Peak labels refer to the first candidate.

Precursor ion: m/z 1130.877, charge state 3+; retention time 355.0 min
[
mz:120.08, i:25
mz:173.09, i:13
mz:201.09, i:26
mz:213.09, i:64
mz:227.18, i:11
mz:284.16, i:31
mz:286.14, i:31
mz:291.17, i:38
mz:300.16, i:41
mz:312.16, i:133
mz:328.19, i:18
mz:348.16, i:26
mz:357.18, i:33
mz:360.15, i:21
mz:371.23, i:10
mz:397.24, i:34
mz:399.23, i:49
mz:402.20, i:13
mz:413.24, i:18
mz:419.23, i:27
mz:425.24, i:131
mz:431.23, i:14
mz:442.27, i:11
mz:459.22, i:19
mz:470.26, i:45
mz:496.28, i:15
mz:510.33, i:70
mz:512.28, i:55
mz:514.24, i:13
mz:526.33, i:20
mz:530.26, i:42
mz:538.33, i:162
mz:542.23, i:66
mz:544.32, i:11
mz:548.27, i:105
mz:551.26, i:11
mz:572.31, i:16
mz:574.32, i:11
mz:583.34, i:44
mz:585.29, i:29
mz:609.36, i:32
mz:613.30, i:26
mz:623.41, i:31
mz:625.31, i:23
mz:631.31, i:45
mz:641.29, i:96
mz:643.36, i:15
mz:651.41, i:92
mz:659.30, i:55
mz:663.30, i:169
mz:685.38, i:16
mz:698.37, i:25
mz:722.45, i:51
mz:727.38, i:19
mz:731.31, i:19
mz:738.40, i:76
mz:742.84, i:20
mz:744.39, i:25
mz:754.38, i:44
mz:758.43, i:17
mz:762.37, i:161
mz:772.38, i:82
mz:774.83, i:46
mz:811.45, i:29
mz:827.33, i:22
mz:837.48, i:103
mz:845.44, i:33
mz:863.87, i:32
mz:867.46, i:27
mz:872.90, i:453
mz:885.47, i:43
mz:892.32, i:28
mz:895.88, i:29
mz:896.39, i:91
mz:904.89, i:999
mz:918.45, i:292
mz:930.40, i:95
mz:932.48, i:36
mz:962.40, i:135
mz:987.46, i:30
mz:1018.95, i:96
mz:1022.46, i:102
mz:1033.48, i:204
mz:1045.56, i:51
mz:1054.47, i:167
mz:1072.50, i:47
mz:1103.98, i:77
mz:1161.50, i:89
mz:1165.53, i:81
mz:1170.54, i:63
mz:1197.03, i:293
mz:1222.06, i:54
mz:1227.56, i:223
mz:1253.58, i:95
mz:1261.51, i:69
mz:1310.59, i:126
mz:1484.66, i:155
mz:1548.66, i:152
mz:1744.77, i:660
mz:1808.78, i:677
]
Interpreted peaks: 291.17 = y3; 419.23 = y4; 548.27 = y5; 663.30 = y6; 762.37 = y7; 918.45 = y9; 1033.48 = y10; 1170.54 = y11; 1227.56 = y12; 731.31 = y14 2+; 1548.66 = y15; 774.83 = y15 2+; 1808.78 = y17; 904.89 = y17 2+; 962.40 = y18 2+; 1018.95 = y19 2+; 1054.47 = y20 2+; 1161.50 = y22 2+; 1197.03 = y23 2+; 1253.58 = y24 2+; 201.09 = b2; 348.16 = b3; 659.30 = b6; 772.38 = b7; 885.47 = b8; 402.20 = y4-NH3; 530.26 = y5-H2O; 1310.59 = y13-CH4SO; 1484.66 = y15-CH4SO; 742.84 = y15-CH4SO 2+; 1744.77 = y17-CH4SO; 872.90 = y17-CH4SO 2+; 895.88 = y17-H2O 2+; 896.39 = y17-NH3 2+; 930.40 = y18-CH4SO 2+; 1022.46 = y20-CH4SO 2+; 542.23 = b5-H2O; 641.29 = b6-H2O; 754.38 = b7-H2O; 867.46 = b8-H2O; 173.09 = a2; 631.31 = a6; 744.39 = a7; 213.09 = int PD; 227.18 = int LL; 286.14 = int ADV; 300.16 = int LAD; 312.16 = int PDV; 328.19 = int DVL; 357.18 = int ADVA; 360.15 = int FPD; 399.23 = int LADV; 413.24 = int LLAD; 425.24 = int PDVL; 459.22 = int FPDV; 538.33 = int PDVLL; 651.41 = int PDVLLL; 120.08 = imm F
Matches:
#1 EAFPDVLLLADVALDPYSSM(+15.99)GHDGVVDEQSGK: near certain
Share of listed intensity explained: 83%; Species: Toxoplasma gondii; Neutral mass: 3389.609 Da; Residues whose order the peaks leave open: E1-A2, P4-V6, D11-V12, P16-Y17, S19-M20, G24-V25, S30-K32

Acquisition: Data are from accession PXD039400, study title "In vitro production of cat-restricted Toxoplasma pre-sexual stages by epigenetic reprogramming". Species in the dataset: Homo sapiens and Toxoplasma gondii RH. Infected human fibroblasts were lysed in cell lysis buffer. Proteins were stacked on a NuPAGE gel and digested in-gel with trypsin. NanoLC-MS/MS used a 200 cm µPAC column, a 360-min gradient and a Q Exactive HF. Experimental condition: strain: RH AP2XII-1 mAID / AP2XI-2 mAID; material: infected human foreskin fibroblast cells; genotype: AP2XII-1 and AP2XI-2 conditional double knockdown (auxin-inducible degron); treatment: indole-3-acetic acid (AP2 depletion); time: 48 h; medium: DMEM with 10% fetal bovine serum. Peptides were generated by digestion with trypsin. Measurements were performed with Q Exactive HF as the instrument.